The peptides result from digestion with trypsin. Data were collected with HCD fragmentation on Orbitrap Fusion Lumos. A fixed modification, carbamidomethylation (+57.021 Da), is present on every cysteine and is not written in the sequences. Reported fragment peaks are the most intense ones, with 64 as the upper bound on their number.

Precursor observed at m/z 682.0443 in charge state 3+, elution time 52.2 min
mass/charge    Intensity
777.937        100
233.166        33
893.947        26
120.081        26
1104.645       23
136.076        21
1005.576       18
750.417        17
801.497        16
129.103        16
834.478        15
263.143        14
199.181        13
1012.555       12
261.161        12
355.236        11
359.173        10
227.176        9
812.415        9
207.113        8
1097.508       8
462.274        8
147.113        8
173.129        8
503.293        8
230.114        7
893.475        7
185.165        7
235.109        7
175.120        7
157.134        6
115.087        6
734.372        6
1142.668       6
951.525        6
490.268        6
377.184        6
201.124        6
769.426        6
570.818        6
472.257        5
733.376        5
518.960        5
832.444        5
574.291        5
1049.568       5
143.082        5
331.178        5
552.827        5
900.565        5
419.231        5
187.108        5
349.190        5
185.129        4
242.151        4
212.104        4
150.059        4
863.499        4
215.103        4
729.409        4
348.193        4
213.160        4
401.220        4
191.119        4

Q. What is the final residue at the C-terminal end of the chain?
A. Arginine, written R.

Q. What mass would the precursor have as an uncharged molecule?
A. Evaluating 3 × (m/z − 1.00728) gives 2043.111 Da.

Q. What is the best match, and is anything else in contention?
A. AASFLPSEVNQVGVITQKR (confidence 0.99)

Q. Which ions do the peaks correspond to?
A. 777.937 -> y14^2, 120.081 -> immonium F, 801.497 -> y7, 834.478 -> y15^2, 359.173 -> b4-H2O, 462.274 -> a5, 230.114 -> b3, 175.120 -> y1, 115.087 -> a2, 1142.668 -> y10, 951.525 -> y17^2, 490.268 -> b5, 377.184 -> b4, 769.426 -> y14-NH3^2, 472.257 -> b5-H2O, 143.082 -> b2, 900.565 -> y8, 419.231 -> internal ASFL, 349.190 -> a4, 212.104 -> b3-H2O, 729.409 -> y13^2, 348.193 -> internal SFL

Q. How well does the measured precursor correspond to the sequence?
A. Calculated m/z: 682.0444; error: -0.1 ppm.

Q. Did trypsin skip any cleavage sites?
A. Uncut after K18; total 1.

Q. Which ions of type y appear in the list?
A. y1, y7, y8, y10, y13, y14, y15 and y17.

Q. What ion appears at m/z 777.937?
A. m/z 777.937 is y14^2: the last 14 residues (PSEVNQVGVITQKR), charge 2+.